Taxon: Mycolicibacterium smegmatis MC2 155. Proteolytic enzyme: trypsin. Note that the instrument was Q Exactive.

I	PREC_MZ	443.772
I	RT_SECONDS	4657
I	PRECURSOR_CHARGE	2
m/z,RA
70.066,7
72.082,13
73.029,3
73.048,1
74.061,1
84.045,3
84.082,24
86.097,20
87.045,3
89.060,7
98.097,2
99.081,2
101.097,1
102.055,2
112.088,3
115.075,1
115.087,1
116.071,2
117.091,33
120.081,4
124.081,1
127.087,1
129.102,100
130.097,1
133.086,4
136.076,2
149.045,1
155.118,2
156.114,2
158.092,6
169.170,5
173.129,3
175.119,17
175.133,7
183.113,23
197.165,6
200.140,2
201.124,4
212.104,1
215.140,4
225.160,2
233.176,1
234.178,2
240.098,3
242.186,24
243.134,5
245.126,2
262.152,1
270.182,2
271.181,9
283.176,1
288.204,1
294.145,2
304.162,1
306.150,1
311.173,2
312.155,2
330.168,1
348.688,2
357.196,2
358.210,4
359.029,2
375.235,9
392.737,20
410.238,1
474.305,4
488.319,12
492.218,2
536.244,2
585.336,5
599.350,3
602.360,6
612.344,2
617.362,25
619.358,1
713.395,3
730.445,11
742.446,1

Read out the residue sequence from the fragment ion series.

Precursor m/z 443.772, charge 2+, neutral mass 885.529 Da.

y series, reading in from the C-terminus, initial value water plus a proton (19.018):
y1 175.119: +156.101 = R
y2 288.204: +113.085 = L/I
y3 375.235: +87.031 = S
y4 488.319: +113.084 = L/I
y5 617.362: +129.043 = E
y6 730.445: +113.083 = L/I
From the last y ion to the whole peptide (MH+): 156.09 = a gap that could be R, or G + V

What the steps support is {156.09}LELSLR; they leave the rest open. Any L could be I.

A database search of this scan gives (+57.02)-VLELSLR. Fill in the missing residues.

156.09 = (+57.02)-V (calculated 156.090)
Whole peptide: calculated 885.528 Da, measured 885.529.

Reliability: probable
Fragment annotation:
72.082: V immonium
84.045: E-H2O immonium
86.097: L/I immonium
102.055: E immonium
112.088: R-NH3 immonium
129.102: a_1
158.092: y_1-NH3
173.129: int. LS-CO
175.119: y_1
183.113: int. LS-H2O
201.124: int. LS
215.140: int. LE-CO
242.186: a_2
243.134: int. LE
270.182: b_2
288.204: y_2
312.155: int. ELS-H2O
330.168: int. ELS
358.210: y_3-NH3
375.235: y_3
488.319: y_4
617.362: y_5
730.445: y_6